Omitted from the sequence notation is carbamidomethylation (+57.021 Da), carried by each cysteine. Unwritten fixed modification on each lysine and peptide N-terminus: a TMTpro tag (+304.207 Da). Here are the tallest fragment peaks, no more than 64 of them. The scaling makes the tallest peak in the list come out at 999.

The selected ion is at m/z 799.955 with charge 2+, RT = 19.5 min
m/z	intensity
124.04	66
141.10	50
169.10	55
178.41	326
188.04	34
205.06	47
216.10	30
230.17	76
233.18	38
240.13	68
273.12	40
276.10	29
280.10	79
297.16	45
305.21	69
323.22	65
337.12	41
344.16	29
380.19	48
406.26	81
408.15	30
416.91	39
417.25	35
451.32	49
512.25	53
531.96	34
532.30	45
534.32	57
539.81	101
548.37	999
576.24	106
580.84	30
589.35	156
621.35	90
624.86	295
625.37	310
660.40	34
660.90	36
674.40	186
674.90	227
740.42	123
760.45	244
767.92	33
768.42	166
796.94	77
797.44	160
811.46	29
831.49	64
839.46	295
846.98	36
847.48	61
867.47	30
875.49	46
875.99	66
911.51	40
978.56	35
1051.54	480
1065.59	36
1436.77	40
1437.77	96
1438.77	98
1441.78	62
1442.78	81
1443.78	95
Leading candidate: TQSFAPDPK
Confidence in the match: 99%
Elemental formula: C60[13C]14H117N13[15N]4O21
Theoretical neutral mass: 1597.8961 Da
Intensity explained: 42%
Cleavages seen: 7 of 8
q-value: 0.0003
Source protein: ERBB receptor feedback inhibitor 1 (ERRFI1, Q9UJM3)
Residues: 349-357
Observed mass: 1597.895 Da
Order not shown by the fragments: P6-D7
Fragment assignments: [(548.37, "y2"), (1051.54, "b7"), (839.46, "b5"), (760.45, "y4"), (768.42, "b4"), (740.42, "a4"), (621.35, "b3"), (406.26, "b1"), (305.21, "intact tag"), (831.49, "y5"), (534.32, "b2"), (451.32, "y1"), (1065.59, "y7"), (978.56, "y6"), (811.46, "a5")]

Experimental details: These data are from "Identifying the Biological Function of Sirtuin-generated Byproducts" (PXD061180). The biological source of the sample is Homo sapiens. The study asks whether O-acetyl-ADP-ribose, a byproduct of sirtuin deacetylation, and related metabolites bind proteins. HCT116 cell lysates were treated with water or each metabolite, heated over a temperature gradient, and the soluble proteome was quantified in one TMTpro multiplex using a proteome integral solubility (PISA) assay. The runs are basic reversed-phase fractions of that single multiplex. Sample conditions: strain: HCT116; material: cell lysate; extract: soluble fraction after 48-58 °C heat gradient; multiplexed treatments: water control, O-acetyl-ADP-ribose, ADP-ribose, nicotinamide, NAD, AMP (1 mM each). Digestion enzyme: trypsin. Fragmentation was carried out by HCD, with Orbitrap Fusion Lumos as the instrument.